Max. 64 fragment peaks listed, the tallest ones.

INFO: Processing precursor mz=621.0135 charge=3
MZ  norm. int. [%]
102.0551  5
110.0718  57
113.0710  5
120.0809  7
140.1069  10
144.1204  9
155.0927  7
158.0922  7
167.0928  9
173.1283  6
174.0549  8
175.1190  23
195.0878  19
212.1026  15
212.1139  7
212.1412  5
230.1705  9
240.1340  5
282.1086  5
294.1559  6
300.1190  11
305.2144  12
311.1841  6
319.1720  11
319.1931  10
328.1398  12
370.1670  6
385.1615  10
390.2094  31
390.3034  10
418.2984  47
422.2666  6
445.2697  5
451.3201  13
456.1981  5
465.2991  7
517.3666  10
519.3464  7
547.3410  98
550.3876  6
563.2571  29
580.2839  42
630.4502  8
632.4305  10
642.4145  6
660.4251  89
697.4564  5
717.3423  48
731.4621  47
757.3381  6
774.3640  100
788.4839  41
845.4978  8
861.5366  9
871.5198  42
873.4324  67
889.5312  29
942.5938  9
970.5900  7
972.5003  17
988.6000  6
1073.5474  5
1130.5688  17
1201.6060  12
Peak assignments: 175.1190 y1 +R; 319.1720 y3 +GS; 390.2094 y4 +A; 580.2839 y5 +W[Trp->Kynurenin]; 717.3423 y6 +H; 774.3640 y7 +G; 873.4324 y8 +V; 972.5003 y9 +V; 1073.5474 y10 +T; 1130.5688 y11 +G; 1201.6060 y12 +A; 418.2984 b1 +[TMTpro]-L; 547.3410 b2 +E; 660.4251 b3 +I; 731.4621 b4 +A; 788.4839 b5 +G; 889.5312 b6 +T; 988.6000 b7 +V; 158.0922 y1-NH3; 563.2571 y5-NH3; 757.3381 y7-NH3; 642.4145 b3-H2O; 871.5198 b6-H2O; 970.5900 b7-H2O; 390.3034 a1; 519.3464 a2; 632.4305 a3; 861.5366 a6; 167.0928 int(GH-CO); 195.0878 int(GH); 294.1559 int(VGH); 328.1398 int(HW[Trp->Kynurenin]); 385.1615 int(GHW[Trp->Kynurenin]); 456.1981 int(GHW[Trp->Kynurenin]A); 102.0551 imm E; 110.0718 imm H; 305.2144 cleaved tag
Assignment: [TMTpro]-LEIAGTVVGHW[Trp->Kynurenin]AGSR 90%
Elemental formula: C76[13C]7H134N22[15N]2O24
Share of listed intensity explained: 83%
Source protein: Constitutive coactivator of PPAR-gamma-like protein 1 (FAM120A, Q9NZB2)
Residues: 947-961
Species: Homo sapiens
Precursor neutral mass: 1860.019 Da
Residues whose order the peaks leave open: G13-S14

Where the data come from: The specimen is from Homo sapiens. The sample: strain: HepaRG. The proteins were cleaved with trypsin.